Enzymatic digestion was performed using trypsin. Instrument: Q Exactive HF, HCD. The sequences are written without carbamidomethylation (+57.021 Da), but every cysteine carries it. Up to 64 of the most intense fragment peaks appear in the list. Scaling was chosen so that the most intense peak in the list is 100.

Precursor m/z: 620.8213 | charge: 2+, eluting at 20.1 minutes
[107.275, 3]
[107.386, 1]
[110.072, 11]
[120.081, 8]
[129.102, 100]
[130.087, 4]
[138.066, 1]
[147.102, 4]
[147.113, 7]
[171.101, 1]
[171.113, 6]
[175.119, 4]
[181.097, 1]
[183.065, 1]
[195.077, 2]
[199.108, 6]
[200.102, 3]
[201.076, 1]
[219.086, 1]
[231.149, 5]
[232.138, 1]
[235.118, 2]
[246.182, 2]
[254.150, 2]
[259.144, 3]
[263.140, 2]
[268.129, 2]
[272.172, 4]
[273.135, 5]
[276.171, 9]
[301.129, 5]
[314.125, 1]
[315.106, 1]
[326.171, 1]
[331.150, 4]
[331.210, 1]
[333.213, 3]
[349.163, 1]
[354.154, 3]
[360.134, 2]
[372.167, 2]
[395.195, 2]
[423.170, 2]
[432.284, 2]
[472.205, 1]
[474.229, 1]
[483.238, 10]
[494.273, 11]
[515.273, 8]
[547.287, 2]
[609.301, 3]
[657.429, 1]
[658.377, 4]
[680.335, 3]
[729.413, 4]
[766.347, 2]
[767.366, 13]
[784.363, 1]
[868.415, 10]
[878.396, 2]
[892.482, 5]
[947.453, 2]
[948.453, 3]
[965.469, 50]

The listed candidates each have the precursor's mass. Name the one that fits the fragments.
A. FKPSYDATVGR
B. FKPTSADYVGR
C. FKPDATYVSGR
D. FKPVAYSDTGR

B - FKPTSADYVGR. Count the b and y ions that match: 8 for A, 12 for B, 7 for C and 9 for D.

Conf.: confident, 99%
Matched peaks: 120.081 is immonium F; 175.119 is y1; 232.138 is y2; 259.144 is b2-NH3; 276.171 is b2; 331.210 is y3; 472.205 is int. PTSAD; 474.229 is y9-H2O^2+; 483.238 is y9^2+; 494.273 is y4; 547.287 is y10^2+; 609.301 is y5; 680.335 is y6; 767.366 is y7; 868.415 is y8; 947.453 is y9-H2O; 965.469 is y9
Likely interfering peptide: NPHYAPEVSVK [z=2] - 147.113 is y1; 246.182 is y2; 333.213 is y3; 349.163 is b3; 432.284 is y4; 658.377 is y6; 729.413 is y7; 892.482 is y8